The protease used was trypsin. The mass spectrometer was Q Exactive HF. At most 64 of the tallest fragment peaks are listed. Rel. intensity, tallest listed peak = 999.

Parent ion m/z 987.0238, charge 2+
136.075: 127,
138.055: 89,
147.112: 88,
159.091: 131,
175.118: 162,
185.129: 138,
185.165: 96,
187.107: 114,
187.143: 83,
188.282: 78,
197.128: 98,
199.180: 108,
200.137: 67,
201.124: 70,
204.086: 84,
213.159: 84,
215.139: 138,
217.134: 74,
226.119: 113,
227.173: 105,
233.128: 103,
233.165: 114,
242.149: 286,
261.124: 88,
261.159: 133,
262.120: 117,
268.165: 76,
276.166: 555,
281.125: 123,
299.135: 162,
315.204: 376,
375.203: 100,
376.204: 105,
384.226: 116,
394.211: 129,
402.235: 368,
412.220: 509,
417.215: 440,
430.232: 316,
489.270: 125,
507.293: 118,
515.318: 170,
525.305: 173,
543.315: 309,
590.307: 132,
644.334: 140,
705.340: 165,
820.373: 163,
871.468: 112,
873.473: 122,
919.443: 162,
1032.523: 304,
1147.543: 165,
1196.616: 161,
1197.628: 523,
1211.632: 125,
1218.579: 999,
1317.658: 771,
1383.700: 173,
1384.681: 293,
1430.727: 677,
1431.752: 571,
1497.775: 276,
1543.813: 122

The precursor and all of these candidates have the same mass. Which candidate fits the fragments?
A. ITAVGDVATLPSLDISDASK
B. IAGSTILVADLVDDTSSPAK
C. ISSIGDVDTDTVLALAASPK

Option B, IAGSTILVADLVDDTSSPAK. How many b and y ions match? 3 for A, 18 for B and 4 for C.

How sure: very high, 99%
Fragment ions:
147.112 y1
185.129 b2
185.165 internal LV-CO
187.143 internal TI-CO
197.128 internal TI-H2O
200.137 y2-H2O
201.124 y2-NH3
213.159 internal LV
215.139 internal TI
242.149 b3
315.204 y3
384.226 y4-H2O
402.235 y4
412.220 b5-H2O
430.232 b5
489.270 y5
515.318 a6
525.305 b6-H2O
543.315 b6
590.307 y6
705.340 y7
820.373 y8
919.443 y9
1032.523 y10
1147.543 y11
1218.579 y12
1317.658 y13
1430.727 y14
1543.813 y15